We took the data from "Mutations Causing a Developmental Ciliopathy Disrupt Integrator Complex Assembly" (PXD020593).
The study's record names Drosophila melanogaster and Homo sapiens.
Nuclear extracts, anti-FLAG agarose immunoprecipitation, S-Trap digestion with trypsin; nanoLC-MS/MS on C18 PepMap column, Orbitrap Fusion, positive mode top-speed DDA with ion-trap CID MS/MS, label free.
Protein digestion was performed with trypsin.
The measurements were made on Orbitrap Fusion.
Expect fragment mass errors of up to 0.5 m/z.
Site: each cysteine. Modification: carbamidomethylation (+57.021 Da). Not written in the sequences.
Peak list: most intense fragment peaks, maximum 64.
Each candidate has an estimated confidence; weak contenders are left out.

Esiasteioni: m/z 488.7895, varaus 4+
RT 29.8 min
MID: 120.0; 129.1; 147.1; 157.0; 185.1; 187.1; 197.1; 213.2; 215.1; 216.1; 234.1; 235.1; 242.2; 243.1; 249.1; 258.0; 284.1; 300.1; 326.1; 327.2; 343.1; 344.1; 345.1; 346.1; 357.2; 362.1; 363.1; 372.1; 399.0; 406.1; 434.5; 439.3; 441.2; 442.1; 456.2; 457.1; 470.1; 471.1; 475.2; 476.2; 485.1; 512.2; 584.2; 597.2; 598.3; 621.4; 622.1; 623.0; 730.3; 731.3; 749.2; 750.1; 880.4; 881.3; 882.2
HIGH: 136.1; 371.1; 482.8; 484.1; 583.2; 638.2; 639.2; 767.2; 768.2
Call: KLELLLYDPHFVPVLR - 0.99
Modifications: none
Mass error: -0.3 ppm
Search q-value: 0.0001
Measured neutral mass: 1951.129 Da
Residues the ladder does not order: K1-E3, L6-D8, P9-H10, V12-R16
Annotated peaks: 484.1 [b4 or y4]; 482.8 [y8++]; 371.1 [b3]; 136.1 [imm. Y]; 583.2 [y5]; 597.2 [b5]; 456.2 [a4]; 730.3 [y6]; 343.1 [a3]; 372.1 [b3 13C]; 584.2 [y5 13C]; 880.4 [b15-H2O++]; 598.3 [b5 13C]; 120.0 [imm. F]